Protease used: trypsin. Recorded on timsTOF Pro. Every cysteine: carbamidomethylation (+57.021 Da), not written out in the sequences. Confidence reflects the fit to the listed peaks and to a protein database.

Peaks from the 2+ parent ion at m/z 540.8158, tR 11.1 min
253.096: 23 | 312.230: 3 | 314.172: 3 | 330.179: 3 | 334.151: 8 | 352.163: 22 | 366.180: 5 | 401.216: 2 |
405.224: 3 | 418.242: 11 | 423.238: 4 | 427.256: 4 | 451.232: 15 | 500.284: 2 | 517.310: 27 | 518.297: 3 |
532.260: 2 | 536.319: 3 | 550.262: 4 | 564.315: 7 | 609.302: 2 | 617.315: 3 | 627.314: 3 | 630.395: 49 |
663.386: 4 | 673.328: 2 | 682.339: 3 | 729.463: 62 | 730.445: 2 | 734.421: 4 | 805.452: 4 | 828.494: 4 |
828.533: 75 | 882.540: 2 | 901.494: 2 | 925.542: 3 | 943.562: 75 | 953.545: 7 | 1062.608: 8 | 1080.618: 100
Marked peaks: p (1080.618); y8 (828.533); y9 (943.562); y7 (729.463); y6 (630.395); y5 (517.310); b2 (253.096); b3 (352.163); b4 (451.232); y4 (418.242); b3-H2O (334.151); b5 (564.315); a4 (423.238); b6 (663.386); b8 (805.452); b7 (734.421); int DVVI (427.256); y9-H2O (925.542); int DVV (314.172); y3-NH3 (330.179); a5 (536.319); int VVI (312.230); y4-NH3 (401.216); y5-NH3 (500.284)
Best candidate: HDVVIVAATR (99%)
Molecular formula: C47H81N15O14
Monoisotopic mass: 1079.6087 Da
Precursor mass error: +7.7 ppm
Backbone bonds with an ion: 8 of 9
Observed mass: 1079.617 Da
Order not shown by the fragments: T9-R10